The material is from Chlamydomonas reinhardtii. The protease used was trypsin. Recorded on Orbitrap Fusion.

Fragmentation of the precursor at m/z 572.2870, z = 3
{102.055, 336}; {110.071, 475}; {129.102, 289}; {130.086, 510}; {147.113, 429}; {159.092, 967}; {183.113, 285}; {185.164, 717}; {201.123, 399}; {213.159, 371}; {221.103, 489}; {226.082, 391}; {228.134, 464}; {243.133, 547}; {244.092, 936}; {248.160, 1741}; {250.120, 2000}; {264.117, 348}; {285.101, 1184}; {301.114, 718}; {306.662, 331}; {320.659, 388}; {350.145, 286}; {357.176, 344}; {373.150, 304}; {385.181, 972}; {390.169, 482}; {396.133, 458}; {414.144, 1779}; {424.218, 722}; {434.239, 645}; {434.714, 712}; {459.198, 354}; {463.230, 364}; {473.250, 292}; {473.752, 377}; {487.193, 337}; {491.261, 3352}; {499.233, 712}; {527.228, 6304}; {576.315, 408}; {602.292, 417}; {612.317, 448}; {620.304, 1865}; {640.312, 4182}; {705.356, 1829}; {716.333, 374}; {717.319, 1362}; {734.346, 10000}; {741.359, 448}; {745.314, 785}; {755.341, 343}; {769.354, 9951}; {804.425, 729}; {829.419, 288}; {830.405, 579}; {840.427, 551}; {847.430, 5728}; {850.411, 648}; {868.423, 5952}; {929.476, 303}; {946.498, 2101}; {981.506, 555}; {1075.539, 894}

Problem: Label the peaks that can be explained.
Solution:
m/z 147.113: y1 +K
m/z 248.160: y2 +T
m/z 434.239: y3 +W
m/z 491.261: y4 +G
m/z 620.304: y5 +E
m/z 734.346: y6 +N
m/z 847.430: y7 +I
m/z 424.218: y7 2+
m/z 946.498: y8 +V
m/z 473.752: y8 2+
m/z 1075.539: y9 +E
m/z 285.101: b2 +HM[Oxidation]
m/z 414.144: b3 +E
m/z 527.228: b4 +I
m/z 264.117: b4 2+
m/z 640.312: b5 +I
m/z 320.659: b5 2+
m/z 769.354: b6 +E
m/z 385.181: b6 2+
m/z 868.423: b7 +V
m/z 434.714: b7 2+
m/z 981.506: b8 +I
m/z 129.102: y1-H2O
m/z 130.086: y1-NH3
m/z 473.250: y4-H2O
m/z 602.292: y5-H2O
m/z 716.333: y6-H2O
m/z 717.319: y6-NH3
m/z 829.419: y7-H2O
m/z 830.405: y7-NH3
m/z 929.476: y8-NH3
m/z 221.103: b2-CH4SO
m/z 350.145: b3-CH4SO
m/z 396.133: b3-H2O
m/z 463.230: b4-CH4SO
m/z 576.315: b5-CH4SO
m/z 705.356: b6-CH4SO
m/z 804.425: b7-CH4SO
m/z 850.411: b7-H2O
m/z 499.233: a4
m/z 612.317: a5
m/z 741.359: a6
m/z 840.427: a7
m/z 185.164: internal VI-CO
m/z 213.159: internal VI
m/z 226.082: internal NE-H2O
m/z 228.134: internal IN
m/z 243.133: internal EI
m/z 244.092: internal NE
m/z 301.114: internal NEG
m/z 357.176: internal INE
m/z 373.150: internal EGW
m/z 390.169: internal M[Oxidation]EI
m/z 487.193: internal NEGW
m/z 102.055: imm. E
m/z 110.071: imm. H
m/z 159.092: imm. W

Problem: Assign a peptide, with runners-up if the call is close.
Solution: HM[Oxidation]EIIEVINEGWTK
How sure: very strong

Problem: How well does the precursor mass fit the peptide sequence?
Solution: From the calculated m/z, 572.2871, an error of -0.3 ppm follows.

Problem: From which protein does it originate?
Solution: Alpha-1,4 glucan phosphorylase (PHOA, Q2VA40), residues 425 to 438.

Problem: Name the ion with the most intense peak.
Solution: m/z: 734.346 | Ion: y6 | Description: the last 6 residues (NEGWTK), charge 1+